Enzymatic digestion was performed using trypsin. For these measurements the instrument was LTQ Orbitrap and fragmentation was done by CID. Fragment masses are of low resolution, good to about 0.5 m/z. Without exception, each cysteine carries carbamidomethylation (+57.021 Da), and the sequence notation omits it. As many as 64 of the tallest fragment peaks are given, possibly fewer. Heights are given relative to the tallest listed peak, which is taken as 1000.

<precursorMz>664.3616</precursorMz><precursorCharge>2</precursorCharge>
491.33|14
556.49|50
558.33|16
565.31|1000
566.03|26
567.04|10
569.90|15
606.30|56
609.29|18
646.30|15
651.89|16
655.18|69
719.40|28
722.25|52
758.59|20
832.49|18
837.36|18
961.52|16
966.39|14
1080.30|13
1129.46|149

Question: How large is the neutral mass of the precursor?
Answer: 1326.709 Da, where the mass equals 2 times (m/z − 1.00728).

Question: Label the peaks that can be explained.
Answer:
y5: 606.30
y6: 719.40
y10: 1129.46
y10++: 565.31
b6: 609.29
b7: 722.25
b8: 837.36
y10-H2O++: 556.49
prec-H2O++: 655.18

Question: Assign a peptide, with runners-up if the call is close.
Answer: VVPAELLDENTK
Probability: 99%

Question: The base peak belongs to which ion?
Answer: You are looking at y10++ at m/z 565.31, which corresponds to the last 10 residues (PAELLDENTK), charge 2+.